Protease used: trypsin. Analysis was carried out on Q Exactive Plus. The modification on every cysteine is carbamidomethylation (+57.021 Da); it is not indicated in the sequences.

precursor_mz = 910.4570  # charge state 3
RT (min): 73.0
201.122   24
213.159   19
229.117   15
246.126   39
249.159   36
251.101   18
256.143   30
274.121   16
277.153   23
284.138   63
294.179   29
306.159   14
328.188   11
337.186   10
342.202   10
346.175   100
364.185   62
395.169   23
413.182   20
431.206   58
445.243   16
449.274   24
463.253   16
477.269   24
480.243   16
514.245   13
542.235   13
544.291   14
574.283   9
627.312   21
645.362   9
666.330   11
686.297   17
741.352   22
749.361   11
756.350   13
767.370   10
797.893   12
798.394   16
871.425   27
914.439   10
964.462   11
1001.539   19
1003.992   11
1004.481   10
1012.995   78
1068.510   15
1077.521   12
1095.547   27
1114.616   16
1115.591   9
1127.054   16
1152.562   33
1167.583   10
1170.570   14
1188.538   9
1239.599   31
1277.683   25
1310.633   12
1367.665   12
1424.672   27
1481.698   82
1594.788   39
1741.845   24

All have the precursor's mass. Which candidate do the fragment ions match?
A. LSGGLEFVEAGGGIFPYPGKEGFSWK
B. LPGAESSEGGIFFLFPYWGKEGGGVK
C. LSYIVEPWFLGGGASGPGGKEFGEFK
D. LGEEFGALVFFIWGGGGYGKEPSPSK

Which one? C, LSYIVEPWFLGGGASGPGGKEFGEFK. b and y ions that find a matching peak: 1 for A, 0 for B, 23 for C and 0 for D.

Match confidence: firm, 99%
Assignments:
mz,ion
201.122,b2
213.159,int. IV
229.117,int. VE
251.101,int. SY
256.143,int. PW-CO
277.153,y2-NH3
284.138,int. PW
294.179,y2
342.202,int. IVE
346.175,b3-H2O
364.185,b3
395.169,int. EPW-H2O
413.182,int. EPW
431.206,int. PWF
449.274,a4
463.253,int. SYIV
477.269,b4
480.243,y4
544.291,int. PWFL
627.312,y5
741.352,y16++
756.350,y6
797.893,y17++
798.394,y17++ iso1
871.425,y18++
964.462,y19++
1003.992,y20-H2O++
1004.481,y20-NH3++
1012.995,y20++
1068.510,y21-H2O++
1077.521,y21++
1095.547,y10
1127.054,y22++
1152.562,y11
1239.599,y12
1310.633,y13
1367.665,y14
1424.672,y15
1481.698,y16
1594.788,y17
1741.845,y18
Apparently also in the isolation window: CLPPAM[+15.9949]PGVTFLSGGISEEDSSIYLNEINKIDR [z=4] - b2 274.121, y5 645.362, b6 686.297, y8 1001.539, y9 1114.616, y10 1277.683